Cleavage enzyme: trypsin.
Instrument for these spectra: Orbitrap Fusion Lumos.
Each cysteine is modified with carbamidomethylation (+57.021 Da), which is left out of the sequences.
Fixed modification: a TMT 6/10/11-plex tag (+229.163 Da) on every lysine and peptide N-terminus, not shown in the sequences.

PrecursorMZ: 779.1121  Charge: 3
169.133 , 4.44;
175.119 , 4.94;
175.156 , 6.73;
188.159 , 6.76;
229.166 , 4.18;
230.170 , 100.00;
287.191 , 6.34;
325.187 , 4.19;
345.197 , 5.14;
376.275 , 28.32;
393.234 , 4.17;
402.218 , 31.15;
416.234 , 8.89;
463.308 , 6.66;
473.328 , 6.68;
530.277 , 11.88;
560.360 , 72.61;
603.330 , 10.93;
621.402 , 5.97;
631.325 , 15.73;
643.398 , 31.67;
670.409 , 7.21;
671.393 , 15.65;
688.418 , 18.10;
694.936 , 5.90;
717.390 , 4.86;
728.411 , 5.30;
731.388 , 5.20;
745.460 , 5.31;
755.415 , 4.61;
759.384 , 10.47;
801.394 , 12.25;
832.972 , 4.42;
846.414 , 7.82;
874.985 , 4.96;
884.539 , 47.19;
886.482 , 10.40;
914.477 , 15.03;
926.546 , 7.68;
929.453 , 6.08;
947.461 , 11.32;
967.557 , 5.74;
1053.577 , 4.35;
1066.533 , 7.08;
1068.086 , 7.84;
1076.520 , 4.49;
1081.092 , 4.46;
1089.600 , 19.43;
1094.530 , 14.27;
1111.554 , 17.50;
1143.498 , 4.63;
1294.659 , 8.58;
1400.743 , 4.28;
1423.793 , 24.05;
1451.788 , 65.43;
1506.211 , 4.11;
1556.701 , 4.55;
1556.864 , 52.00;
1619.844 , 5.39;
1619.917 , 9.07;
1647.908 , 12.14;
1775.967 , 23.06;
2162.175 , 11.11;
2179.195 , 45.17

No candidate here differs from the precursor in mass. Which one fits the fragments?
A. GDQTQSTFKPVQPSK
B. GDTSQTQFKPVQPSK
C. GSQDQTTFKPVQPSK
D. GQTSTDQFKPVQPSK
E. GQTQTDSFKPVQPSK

(A)
Matched b and y ions: 20 for A, 15 for B, 15 for C, 14 for D and 13 for E.

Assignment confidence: near certain
Matched peaks: 230.170 (cleaved tag) | 287.191 (b1) | 325.187 (int. PVQ) | 376.275 (y1) | 402.218 (b2) | 463.308 (y2) | 530.277 (b3) | 560.360 (y3) | 603.330 (a4) | 621.402 (y7^2+) | 631.325 (b4) | 670.409 (y4-H2O) | 671.393 (y4-NH3) | 688.418 (y4) | 694.936 (y8^2+) | 717.390 (b9-H2O^2+) | 731.388 (a5) | 745.460 (y9^2+) | 759.384 (b5) | 846.414 (b6) | 884.539 (y6) | 929.453 (b7-H2O) | 947.461 (b7) | 967.557 (y13^2+) | 1066.533 (a8) | 1076.520 (b8-H2O) | 1094.530 (b8) | 1423.793 (a9) | 1451.788 (b9) | 1619.917 (a11) | 1647.908 (b11) | 1775.967 (b12)